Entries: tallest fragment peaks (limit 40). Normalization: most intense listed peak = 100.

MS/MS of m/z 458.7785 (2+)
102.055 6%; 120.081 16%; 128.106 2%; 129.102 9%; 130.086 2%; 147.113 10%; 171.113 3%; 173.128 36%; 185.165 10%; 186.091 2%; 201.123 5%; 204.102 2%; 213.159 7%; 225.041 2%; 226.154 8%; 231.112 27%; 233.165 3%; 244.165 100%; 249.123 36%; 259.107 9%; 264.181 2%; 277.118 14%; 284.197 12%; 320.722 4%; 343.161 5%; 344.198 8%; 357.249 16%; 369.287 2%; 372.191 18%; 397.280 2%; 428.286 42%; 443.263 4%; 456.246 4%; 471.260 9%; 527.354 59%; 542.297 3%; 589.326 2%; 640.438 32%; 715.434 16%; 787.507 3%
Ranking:
1) EFIVALPK [0.99]
Mods: none; Molecular formula: C45H73N9O11; Theoretical neutral mass: 915.5430 Da; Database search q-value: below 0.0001; Residues whose order the peaks leave open: none
Annotation:
102.055 6% "a1"; 120.081 16% "immonium F"; 128.106 2% "unknown"; 129.102 9% "y1-H2O"; 130.086 2% "y1-NH3"; 147.113 10% "y1"; 171.113 3% "int(VA)"; 173.128 36% "unknown"; 185.165 10% "int(IV-CO)"; 186.091 2% "unknown"; 201.123 5% "unknown"; 204.102 2% "unknown"; 213.159 7% "int(IV)"; 225.041 2% "unknown"; 226.154 8% "y2-H2O"; 231.112 27% "unknown"; 233.165 3% "unknown"; 244.165 100% "y2"; 249.123 36% "a2"; 259.107 9% "b2-H2O"; 264.181 2% "y5²⁺"; 277.118 14% "b2"; 284.197 12% "int(IVA)"; 320.722 4% "y6²⁺"; 343.161 5% "unknown"; 344.198 8% "unknown"; 357.249 16% "y3"; 369.287 2% "unknown"; 372.191 18% "b3-H2O"; 397.280 2% "int(IVAL)"; 428.286 42% "y4"; 443.263 4% "unknown"; 456.246 4% "unknown"; 471.260 9% "b4-H2O"; 527.354 59% "y5"; 542.297 3% "b5-H2O"; 589.326 2% "unknown"; 640.438 32% "y6"; 715.434 16% "unknown"; 787.507 3% "y7"

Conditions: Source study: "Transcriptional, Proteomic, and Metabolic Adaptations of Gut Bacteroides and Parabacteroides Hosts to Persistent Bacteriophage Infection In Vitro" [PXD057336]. The digest was prepared with trypsin. These are HCD spectra acquired on Orbitrap Exploris 480.